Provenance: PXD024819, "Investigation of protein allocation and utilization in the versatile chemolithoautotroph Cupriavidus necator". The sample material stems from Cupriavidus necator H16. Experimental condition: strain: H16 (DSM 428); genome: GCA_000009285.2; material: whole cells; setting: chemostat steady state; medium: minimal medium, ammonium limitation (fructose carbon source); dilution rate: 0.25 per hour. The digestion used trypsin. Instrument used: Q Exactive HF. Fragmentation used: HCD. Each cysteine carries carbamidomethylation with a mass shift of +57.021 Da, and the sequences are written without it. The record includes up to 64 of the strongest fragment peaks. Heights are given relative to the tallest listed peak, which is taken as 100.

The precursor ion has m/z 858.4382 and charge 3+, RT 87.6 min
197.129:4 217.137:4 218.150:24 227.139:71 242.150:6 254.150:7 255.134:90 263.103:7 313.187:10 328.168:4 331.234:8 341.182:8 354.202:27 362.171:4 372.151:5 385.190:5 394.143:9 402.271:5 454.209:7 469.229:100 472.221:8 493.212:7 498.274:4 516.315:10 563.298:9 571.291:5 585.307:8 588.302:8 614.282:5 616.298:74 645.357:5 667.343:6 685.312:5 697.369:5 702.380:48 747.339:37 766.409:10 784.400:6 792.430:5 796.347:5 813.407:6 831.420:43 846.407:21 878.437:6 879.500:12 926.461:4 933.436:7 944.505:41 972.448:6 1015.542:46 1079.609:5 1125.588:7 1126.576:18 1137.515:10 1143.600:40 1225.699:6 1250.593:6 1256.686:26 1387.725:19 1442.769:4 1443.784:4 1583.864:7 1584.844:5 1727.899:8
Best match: [+26.0157]-DLVDFMVSGPVMIQALEGENAIAK
Confidence in the match: strong
Calculated mass: 2572.2917 Da
Precursor mass error: +0.4 ppm
Source protein: Nucleoside diphosphate kinase (ndk, Q0K958)
Position in protein: 62-85
Neutral mass: 2572.293 Da
Order not fixed by the main ion series: D1-L2, P10-V11, A23-K24
Labelled peaks:
197.129 4 int(PV)
217.137 4 n/a
218.150 24 y2+
227.139 71 a2+
242.150 6 int(IQ)
254.150 7 int(GPV)
255.134 90 b2+
263.103 7 int(DF)
313.187 10 int(IQA)
328.168 4 int(PVM)
331.234 8 y3+
341.182 8 int(VSGP)
354.202 27 b3+
362.171 4 int(VDF)
372.151 5 int(GENA)
385.190 5 int(GPVM)
394.143 9 int(DFM)
402.271 5 y4+
454.209 7 n/a
469.229 100 b4+
472.221 8 n/a
493.212 7 int(VDFM)
498.274 4 n/a
516.315 10 y5+
563.298 9 y11-H2O++
571.291 5 n/a
585.307 8 n/a
588.302 8 a5+
614.282 5 n/a
616.298 74 b5+
645.357 5 y6+
667.343 6 n/a
685.312 5 n/a
697.369 5 n/a
702.380 48 y7+
747.339 37 b6+
766.409 10 n/a
784.400 6 n/a
792.430 5 y15++
796.347 5 n/a
813.407 6 y8-H2O+
831.420 43 y8+
846.407 21 b7+
878.437 6 n/a
879.500 12 n/a
926.461 4 n/a
933.436 7 b8+
944.505 41 y9+
972.448 6 b9-H2O+
1015.542 46 y10+
1079.609 5 n/a
1125.588 7 y11-H2O+
1126.576 18 y11-NH3+
1137.515 10 n/a
1143.600 40 y11+
1225.699 6 n/a
1250.593 6 n/a
1256.686 26 y12+
1387.725 19 y13+
1442.769 4 n/a
1443.784 4 n/a
1583.864 7 n/a
1584.844 5 n/a
1727.899 8 y17+